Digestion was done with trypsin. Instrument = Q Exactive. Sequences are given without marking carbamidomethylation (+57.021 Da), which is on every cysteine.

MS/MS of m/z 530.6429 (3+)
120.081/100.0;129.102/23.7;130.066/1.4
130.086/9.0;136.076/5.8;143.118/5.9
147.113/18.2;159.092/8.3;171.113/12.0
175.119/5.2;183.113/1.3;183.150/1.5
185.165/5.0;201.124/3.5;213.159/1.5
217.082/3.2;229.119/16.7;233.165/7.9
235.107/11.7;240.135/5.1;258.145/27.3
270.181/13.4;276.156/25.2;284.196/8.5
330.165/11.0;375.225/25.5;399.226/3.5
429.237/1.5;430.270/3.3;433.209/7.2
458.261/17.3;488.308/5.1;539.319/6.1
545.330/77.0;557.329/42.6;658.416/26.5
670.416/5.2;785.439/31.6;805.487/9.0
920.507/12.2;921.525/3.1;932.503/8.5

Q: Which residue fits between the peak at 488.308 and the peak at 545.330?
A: The gap is 57.022, which matches glycine (G), residue mass 57.021.

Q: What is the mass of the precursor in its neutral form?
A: 1588.907 Da; that is (m/z − 1.00728) times 3.

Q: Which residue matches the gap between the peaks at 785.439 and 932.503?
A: The spacing of 147.064 matches phenylalanine (F), whose residue mass is 147.068.

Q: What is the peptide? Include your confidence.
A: KSELVLDFLGLVEK
Estimated confidence: 99%
Not ruled out: none found

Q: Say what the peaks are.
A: 120.081 (imm(F)), 545.330 (y5), 557.329 (b5), 785.439 (b7), 258.145 (y2-H2O), 658.416 (y6), 375.225 (y3), 276.156 (y2), 129.102 (y1-H2O), 147.113 (y1), 458.261 (b4), 229.119 (internal-LD), 270.181 (internal-GLV), 920.507 (y8), 171.113 (internal-LG), 330.165 (internal-SEL), 805.487 (y7), 130.086 (y1-NH3), 284.196 (internal-LGL), 932.503 (b8), 433.209 (internal-DFLG), 539.319 (b5-H2O), 143.118 (internal-LG-CO), 670.416 (b6), 488.308 (y4), 185.165 (internal-LV-CO), 201.124 (internal-LD-CO), 399.226 (internal-GLVE), 430.270 (a4), 217.082 (internal-SE), 429.237 (internal-SELV), 213.159 (internal-LV), 130.066 (y2-NH3^2+)

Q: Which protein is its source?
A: Dolichyl-diphosphooligosaccharide--protein glycosyltransferase subunit 2 (RPN2, Q93Z16), residues 505 to 518; it is shared, with other genes numbering 4.

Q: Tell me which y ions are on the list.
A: y1, y2, y3, y4, y5, y6, y7 and y8.

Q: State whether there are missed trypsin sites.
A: 1, located after K1.